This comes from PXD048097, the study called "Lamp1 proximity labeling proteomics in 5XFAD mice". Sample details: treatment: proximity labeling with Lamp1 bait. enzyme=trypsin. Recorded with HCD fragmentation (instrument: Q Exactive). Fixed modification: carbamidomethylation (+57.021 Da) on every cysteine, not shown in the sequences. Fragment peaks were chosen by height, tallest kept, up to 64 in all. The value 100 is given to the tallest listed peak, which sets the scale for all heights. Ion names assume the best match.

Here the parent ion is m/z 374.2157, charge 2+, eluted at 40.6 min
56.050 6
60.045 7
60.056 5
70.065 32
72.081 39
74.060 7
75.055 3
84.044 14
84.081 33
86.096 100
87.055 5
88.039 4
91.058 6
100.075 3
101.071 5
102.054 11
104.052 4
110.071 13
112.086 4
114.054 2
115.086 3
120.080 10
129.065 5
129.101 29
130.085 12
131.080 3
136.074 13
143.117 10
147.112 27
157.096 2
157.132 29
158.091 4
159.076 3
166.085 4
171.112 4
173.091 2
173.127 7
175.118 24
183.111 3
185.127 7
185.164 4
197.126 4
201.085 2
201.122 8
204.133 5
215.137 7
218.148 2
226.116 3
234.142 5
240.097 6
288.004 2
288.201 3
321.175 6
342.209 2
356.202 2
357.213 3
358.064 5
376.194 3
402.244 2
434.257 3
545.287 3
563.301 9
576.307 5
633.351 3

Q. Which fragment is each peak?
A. 60.045 S immonium, 84.044 E-H2O immonium, 84.081 K-NH3 immonium, 86.096 L/I immonium, 102.054 E immonium, 129.101 y1-H2O+, 130.085 y1-NH3+, 147.112 y1+, 157.132 a2+, 185.127 b2+, 234.142 y2+, 321.175 y3+, 434.257 y4+, 545.287 y5-H2O+, 563.301 y5+

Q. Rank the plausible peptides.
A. AIELSSK - high / ALELSSK - very low

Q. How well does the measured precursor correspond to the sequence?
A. Using the theoretical m/z of 374.2160, one obtains an error of -0.8 ppm.